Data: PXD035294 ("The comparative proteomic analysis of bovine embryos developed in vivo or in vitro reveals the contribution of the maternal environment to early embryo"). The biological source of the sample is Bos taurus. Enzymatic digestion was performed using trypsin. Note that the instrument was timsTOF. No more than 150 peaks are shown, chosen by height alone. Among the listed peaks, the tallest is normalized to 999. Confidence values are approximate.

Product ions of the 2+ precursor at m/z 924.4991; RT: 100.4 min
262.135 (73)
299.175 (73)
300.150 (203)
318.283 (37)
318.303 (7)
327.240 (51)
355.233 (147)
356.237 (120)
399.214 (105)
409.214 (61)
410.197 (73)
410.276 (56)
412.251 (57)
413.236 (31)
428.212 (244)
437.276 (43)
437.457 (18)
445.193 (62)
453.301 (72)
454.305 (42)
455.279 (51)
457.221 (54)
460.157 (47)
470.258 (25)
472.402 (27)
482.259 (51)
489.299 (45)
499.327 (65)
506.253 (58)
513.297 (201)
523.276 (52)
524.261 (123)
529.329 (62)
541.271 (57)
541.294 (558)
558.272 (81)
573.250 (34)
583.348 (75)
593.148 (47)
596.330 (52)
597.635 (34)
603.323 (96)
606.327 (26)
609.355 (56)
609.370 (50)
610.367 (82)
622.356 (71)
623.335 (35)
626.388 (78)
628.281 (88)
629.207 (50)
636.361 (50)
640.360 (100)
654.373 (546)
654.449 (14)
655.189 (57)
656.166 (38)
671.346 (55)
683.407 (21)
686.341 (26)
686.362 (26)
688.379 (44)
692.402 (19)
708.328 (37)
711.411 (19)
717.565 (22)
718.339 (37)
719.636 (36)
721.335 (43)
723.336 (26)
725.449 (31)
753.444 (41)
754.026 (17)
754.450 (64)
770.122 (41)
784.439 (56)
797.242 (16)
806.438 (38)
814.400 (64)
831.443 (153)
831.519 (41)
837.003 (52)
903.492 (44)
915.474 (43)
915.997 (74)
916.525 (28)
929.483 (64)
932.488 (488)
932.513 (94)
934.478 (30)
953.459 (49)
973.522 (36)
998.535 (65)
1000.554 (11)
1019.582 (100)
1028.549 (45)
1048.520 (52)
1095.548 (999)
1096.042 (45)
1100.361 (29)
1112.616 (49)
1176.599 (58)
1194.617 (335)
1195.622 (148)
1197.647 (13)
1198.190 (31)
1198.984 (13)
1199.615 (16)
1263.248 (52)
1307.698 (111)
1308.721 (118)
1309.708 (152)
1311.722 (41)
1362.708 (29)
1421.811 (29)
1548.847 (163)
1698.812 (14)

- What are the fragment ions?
  262.135 [y2], 603.323 [y5], 831.443 [y7], 932.488 [y8], 1095.548 [y9], 1194.617 [y10], 1307.698 [y11], 1548.847 [y13], 300.150 [b3], 428.212 [b4], 541.294 [b5], 654.373 [b6], 753.444 [b7], 916.525 [b8], 814.400 [y7-NH3], 915.474 [y8-NH3], 1176.599 [y10-H2O], 410.197 [b4-H2O], 523.276 [b5-H2O], 524.261 [b5-NH3], 636.361 [b6-H2O], 1112.616 [b10-H2O], 513.297 [a5], 725.449 [a7], 915.997 [parent-NH3²⁺], 355.233 [int IQL], 445.193 [int TIDD], 470.258 [int DIQL], 1195.622 [y10 13C]

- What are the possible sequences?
  ADIQLLVYTIDDLIDK 0.99

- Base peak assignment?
  m/z 1095.548 is assigned as y9, that is, the last 9 residues (YTIDDLIDK), charge 1+.